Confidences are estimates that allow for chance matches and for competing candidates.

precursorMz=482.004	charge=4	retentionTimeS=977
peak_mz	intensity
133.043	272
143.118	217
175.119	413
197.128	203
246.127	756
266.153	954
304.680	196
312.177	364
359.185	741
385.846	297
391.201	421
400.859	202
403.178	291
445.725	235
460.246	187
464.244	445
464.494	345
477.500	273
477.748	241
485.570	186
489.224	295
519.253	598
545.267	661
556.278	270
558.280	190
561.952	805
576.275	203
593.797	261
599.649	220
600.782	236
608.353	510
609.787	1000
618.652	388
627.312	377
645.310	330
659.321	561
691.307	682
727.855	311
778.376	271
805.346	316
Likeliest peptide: AGIKTHVEKEDGEARER (prob. 99%)
PTMs: none; Monoisotopic mass: 1923.9763 Da; Source protein: SNW domain-containing protein 1 (SNW1, Q13573); Protein positions: 336-352; Residues the ladder does not order: K9-D11, G12-E13, A14-E16
Assigned peaks: 175.119 = y1, 266.153 = y4++, 304.680 = b6++, 359.185 = y6++, 464.244 = y16++++, 464.494 = y16++++ 13C, 477.500 = prec-H2O++++, 477.748 = prec-NH3++++, 485.570 = y12+++, 519.253 = y13+++, 545.267 = y9++, 561.952 = y14+++, 599.649 = y15+++, 600.782 = y10-H2O++, 608.353 = b6, 609.787 = y10++, 618.652 = y16+++, 659.321 = y11++, 727.855 = y12++, 778.376 = y13++

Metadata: Species: Homo sapiens. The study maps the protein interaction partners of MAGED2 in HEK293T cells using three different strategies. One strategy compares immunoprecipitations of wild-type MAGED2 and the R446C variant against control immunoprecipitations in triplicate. Experimental condition: strain: HEK293T; material: cells. The proteins were cleaved with trypsin. Fragmentation was done with HCD.